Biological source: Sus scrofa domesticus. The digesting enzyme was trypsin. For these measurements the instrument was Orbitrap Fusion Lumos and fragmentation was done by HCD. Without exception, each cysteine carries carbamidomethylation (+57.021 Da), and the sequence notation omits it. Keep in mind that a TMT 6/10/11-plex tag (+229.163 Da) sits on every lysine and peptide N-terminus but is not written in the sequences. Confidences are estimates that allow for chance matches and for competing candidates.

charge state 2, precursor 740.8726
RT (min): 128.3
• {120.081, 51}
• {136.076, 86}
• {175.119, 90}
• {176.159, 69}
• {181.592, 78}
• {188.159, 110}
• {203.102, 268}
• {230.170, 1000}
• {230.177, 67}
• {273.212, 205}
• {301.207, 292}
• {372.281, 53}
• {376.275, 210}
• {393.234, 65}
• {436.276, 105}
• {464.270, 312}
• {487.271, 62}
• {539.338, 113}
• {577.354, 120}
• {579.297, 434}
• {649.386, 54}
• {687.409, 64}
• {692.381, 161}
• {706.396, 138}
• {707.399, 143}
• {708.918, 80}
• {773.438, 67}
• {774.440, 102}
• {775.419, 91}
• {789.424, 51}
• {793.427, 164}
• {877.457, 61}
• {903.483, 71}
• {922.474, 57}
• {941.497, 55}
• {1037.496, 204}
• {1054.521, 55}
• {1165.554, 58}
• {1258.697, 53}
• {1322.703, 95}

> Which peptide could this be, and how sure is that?
YADLTEDQLPS
ID confidence: 0.99
Other contenders: none

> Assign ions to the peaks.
{"immonium Y": 136.076, "y2": 203.102, "whole tag": 230.170, "b1": 393.234, "a2": 436.276, "b2": 464.270, "b3": 579.297, "b4": 692.381, "b5-H2O": 775.419, "b5": 793.427, "b6": 922.474, "b7": 1037.496, "b8": 1165.554}

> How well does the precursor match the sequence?
Using the theoretical m/z of 740.8721, one obtains an error of +0.7 ppm.